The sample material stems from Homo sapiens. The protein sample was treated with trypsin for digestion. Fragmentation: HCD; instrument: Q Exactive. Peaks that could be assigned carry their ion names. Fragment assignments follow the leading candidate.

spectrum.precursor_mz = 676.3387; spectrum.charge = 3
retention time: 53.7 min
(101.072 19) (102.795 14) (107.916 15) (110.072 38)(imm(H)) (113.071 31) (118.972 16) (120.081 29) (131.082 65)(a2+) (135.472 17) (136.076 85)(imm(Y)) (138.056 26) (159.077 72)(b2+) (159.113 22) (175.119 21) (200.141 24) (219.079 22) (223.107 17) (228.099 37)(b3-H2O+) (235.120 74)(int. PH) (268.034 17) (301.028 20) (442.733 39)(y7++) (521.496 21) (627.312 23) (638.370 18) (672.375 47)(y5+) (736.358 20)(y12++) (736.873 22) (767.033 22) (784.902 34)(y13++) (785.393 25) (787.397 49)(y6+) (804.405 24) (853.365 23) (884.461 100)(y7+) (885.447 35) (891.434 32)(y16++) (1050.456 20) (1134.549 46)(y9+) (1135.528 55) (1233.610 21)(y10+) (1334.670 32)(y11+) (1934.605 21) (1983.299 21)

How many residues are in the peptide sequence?
It has 19 residues.

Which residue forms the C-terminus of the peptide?
The residue is arginine (R).

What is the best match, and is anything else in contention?
ASSAAAPHTVSYPDNLTYR[Label:13C(6)] (confident)

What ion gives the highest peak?
The signal at m/z 884.461 corresponds to y7+, namely the last 7 residues (PDNLTYR), charge 1+.

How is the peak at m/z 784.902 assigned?
m/z 784.902: y13++, the last 13 residues (PHTVSYPDNLTYR), charge 2+.

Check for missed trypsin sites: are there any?
It has none.